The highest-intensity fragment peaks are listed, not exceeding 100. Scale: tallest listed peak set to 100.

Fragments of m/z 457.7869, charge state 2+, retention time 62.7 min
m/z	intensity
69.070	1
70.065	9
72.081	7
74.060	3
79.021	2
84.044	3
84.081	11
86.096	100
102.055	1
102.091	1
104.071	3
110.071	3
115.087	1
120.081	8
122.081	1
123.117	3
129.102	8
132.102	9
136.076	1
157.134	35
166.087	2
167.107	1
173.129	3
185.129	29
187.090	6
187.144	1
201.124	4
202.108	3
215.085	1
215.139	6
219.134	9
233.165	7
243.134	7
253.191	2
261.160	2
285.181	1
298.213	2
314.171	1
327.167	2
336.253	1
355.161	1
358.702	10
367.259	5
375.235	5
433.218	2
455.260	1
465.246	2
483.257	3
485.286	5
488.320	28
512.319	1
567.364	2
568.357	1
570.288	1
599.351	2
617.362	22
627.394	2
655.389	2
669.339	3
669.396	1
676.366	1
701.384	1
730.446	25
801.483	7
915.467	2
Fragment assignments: 132.102 (y(1)+ +L), 219.134 (y(2)+ +S), 375.235 (y(3)+ +R), 488.320 (y(4)+ +I), 617.362 (y(5)+ +E), 730.446 (y(6)+ +L), 801.483 (y(7)+ +A), 185.129 (b(2)+ +LA), 298.213 (b(3)+ +L), 201.124 (y(2)-H2O+), 599.351 (y(5)-H2O+), 157.134 (a(2)+), 215.139 (int. LE-CO), 243.134 (int. LE), 314.171 (int. ALE), 512.319 (int. LEIR), 84.044 (imm(E-H2O)), 86.096 (imm(L/I)), 102.055 (imm(E))
Proposed peptide: LALEIRSL - 99%
Formula: C41H75N11O12; Intensity explained: 68%; From protein: Transmembrane protein 205 (TMEM205, Q6UW68)

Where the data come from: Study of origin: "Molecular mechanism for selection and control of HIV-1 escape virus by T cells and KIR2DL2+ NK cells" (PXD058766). Species in the dataset: Homo sapiens and Human immunodeficiency virus 1. Experimental condition: strain: CD4.221-C*12:02; material: B lymphoblastoid cells; treatment: HIV-1 NL4-3 PolV472A infection; genotype: virus Pol V472A mutant; time: 3 days post infection; extract: HLA class I peptides (W6/32 immunoprecipitation); fraction: even fraction pool. Protease: none. Source instrument: Q Exactive HF.